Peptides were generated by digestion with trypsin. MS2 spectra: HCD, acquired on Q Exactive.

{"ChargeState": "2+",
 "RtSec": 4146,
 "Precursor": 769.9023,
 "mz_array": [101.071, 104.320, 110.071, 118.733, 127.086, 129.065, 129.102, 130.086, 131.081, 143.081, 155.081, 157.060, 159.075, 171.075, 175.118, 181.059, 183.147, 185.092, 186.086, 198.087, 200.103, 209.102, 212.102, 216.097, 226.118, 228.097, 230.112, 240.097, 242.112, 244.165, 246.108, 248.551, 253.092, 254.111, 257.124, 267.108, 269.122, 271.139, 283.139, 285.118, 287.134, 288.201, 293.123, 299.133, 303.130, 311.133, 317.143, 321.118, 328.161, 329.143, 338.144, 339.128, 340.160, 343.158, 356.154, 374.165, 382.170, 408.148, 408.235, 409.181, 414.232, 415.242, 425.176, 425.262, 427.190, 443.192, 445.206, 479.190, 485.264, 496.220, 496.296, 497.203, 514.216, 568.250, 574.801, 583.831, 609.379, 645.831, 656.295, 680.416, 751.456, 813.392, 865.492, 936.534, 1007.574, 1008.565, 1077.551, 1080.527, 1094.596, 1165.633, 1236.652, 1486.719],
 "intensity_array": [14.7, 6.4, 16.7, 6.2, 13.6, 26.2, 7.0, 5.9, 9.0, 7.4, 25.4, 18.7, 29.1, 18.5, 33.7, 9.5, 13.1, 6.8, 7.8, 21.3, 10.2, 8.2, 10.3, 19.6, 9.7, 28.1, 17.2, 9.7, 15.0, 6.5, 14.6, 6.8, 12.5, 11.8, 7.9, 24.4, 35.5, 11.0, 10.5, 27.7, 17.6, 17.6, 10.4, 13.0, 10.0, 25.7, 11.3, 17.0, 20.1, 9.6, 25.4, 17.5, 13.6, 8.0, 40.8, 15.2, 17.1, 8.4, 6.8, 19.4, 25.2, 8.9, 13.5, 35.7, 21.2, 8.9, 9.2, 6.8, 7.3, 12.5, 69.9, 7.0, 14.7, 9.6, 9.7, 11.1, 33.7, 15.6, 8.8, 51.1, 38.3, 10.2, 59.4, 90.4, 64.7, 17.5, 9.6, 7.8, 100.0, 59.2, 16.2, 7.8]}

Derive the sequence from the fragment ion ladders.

With a charge of 2+, the precursor at m/z 769.9023 amounts to 1537.790 Da as a neutral molecule.

Here is the y series, read from the C-terminus and starting from water plus a proton (19.018):
y1 175.118: +156.100 = R
y2 288.201: +113.083 = L/I
y3 425.262: +137.061 = H
y4 496.296: +71.034 = A
y5 609.379: +113.083 = L/I
y6 680.416: +71.037 = A
y7 751.456: +71.040 = A
y8 865.492: +114.036 = N
y9 936.534: +71.042 = A
y10 1007.574: +71.040 = A
y11 1094.596: +87.022 = S
y12 1165.633: +71.037 = A
Step from the final y ion to the whole peptide (MH+): 373.16 = a gap (residues unknown)

The b series goes from the N-terminus, and its starting value is a proton (1.007):
b 129.065: +128.058 = maybe Q, or A + G; order not shown
b 216.097: +87.032 = S
b 303.130: +87.033 = S
b 374.165: +71.035 = A
b 445.206: +71.041 = A

Sequence with mass gaps: <128.058>SSAASAANAALAHLR. Mass does not tell L from I, so L stands for either.

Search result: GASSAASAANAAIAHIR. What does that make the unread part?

128.058: GA, 128.059 by calculation
The whole peptide comes to 1537.796 Da, against 1537.790 measured.

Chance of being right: 0.99
What each peak is: [(1094.596, "y11"), (936.534, "y9"), (496.296, "y4"), (1007.574, "y10"), (865.492, "y8"), (1165.633, "y12"), (680.416, "y6"), (356.154, "b5-H2O"), (751.456, "y7"), (425.262, "y3"), (175.118, "y1"), (609.379, "y5"), (159.075, "AS internal"), (228.097, "ASS-H2O internal"), (285.118, "b4-H2O"), (129.065, "b2"), (198.087, "b3-H2O"), (427.190, "b6-H2O"), (328.161, "AANA internal"), (216.097, "b3"), (288.201, "y2"), (230.112, "SAA internal"), (110.071, "imm. H"), (374.165, "b5"), (514.216, "b7-H2O"), (101.071, "a2"), (246.108, "ASS internal"), (317.143, "ASSA internal"), (212.102, "SAA-H2O internal"), (303.130, "b4"), (574.801, "y12-NH3++"), (445.206, "b6"), (131.081, "AS-CO internal"), (656.295, "b9-H2O"), (209.102, "AH internal"), (257.124, "AAN internal"), (186.086, "AN internal"), (143.081, "AA internal"), (408.235, "y3-NH3")]